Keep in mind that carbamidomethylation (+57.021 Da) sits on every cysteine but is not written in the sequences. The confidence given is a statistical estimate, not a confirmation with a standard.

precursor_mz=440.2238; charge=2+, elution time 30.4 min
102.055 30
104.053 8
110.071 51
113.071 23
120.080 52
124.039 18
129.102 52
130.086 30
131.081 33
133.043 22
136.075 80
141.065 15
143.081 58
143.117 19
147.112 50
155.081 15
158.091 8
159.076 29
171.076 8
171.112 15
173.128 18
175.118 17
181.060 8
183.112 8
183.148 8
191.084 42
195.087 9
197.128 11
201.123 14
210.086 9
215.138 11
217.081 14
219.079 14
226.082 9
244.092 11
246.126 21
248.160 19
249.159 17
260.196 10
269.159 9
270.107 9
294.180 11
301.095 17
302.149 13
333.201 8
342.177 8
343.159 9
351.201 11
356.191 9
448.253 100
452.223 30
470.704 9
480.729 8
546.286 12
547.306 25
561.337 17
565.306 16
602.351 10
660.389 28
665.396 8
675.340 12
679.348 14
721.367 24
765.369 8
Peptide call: GTCLPGFK
Match confidence: confident, 99%
Close rivals: none
Modified residues: only the fixed ones
Chemical formula: C39H62N10O11S
Precursor error: +1.2 ppm
Explained intensity: 36%
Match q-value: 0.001
Source protein: Uncharacterized protein LOC116296722 (LOC116296722, A0A6P8HZ03)
Protein positions: 1967-1974
Measured neutral mass: 878.433 Da
Cleavage: one end was not made by the enzyme
Order not fixed by the main ion series: G1-T2
Assigned peaks:
| m/z | ion |
|---|---|
| 448.25 | y4 |
| 120.08 | F immonium |
| 129.10 | y1-H2O |
| 147.11 | y1 |
| 131.08 | a2 |
| 130.09 | y1-NH3 |
| 159.08 | b2 |
| 721.37 | y6 |
| 133.04 | C(cam) immonium |
| 301.10 | b3-H2O |
| 561.34 | y5 |
| 141.07 | b2-H2O |
| 302.15 | internal-PGF |
| 294.18 | y2 |
| 351.20 | y3 |

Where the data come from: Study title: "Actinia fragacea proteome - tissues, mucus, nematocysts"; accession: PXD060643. The specimen is from Actinia fragacea. The sample: extract: SDT buffer protein extract, trypsin digest. The digest was prepared with trypsin. Acquired on Q Exactive HF.